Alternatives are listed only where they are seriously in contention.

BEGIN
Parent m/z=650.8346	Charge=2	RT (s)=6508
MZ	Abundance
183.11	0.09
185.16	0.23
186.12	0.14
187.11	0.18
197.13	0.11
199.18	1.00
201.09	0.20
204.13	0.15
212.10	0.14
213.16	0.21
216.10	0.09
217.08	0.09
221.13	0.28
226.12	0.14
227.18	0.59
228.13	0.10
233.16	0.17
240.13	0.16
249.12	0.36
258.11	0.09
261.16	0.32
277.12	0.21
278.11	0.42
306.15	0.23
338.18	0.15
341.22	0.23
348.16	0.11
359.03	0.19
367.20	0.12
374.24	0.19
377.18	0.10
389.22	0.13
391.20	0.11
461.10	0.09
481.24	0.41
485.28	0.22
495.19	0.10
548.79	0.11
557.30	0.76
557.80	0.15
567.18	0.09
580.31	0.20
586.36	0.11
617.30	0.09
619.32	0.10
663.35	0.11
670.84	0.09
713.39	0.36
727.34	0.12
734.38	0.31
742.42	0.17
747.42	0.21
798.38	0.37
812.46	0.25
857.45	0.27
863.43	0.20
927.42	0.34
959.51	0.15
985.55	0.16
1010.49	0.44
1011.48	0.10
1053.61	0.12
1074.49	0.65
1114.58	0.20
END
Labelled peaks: 186.12 is y2-H2O, 187.11 is y2-NH3, 199.18 is a2, 204.13 is y2, 227.18 is b2, 348.16 is internal-FEA, 367.20 is y3, 374.24 is b3, 377.18 is internal-VNY, 481.24 is y4, 495.19 is internal-FEAM(ox), 580.31 is y5, 663.35 is y6-CH4SO, 727.34 is y6, 734.38 is y7-CH4SO, 798.38 is y7, 863.43 is y8-CH4SO, 927.42 is y8, 1010.49 is y9-CH4SO, 1074.49 is y9
Best candidate: ILFEAM(ox)VNYGK [0.99]
Theoretical neutral mass: 1299.6533 Da | Error: +1.0 ppm | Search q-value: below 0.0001 | Species: Chlorobaculum tepidum | Observed mass: 1299.655 Da | Residues the ladder does not order: G10-K11

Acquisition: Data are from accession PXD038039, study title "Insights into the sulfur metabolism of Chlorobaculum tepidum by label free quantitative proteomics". The sample was taken from Chlorobaculum tepidum TLS. Recorded for this sample: material: whole cell lysate; time: 20 hours post incubation. Enzyme: trypsin. Fragmentation type: HCD.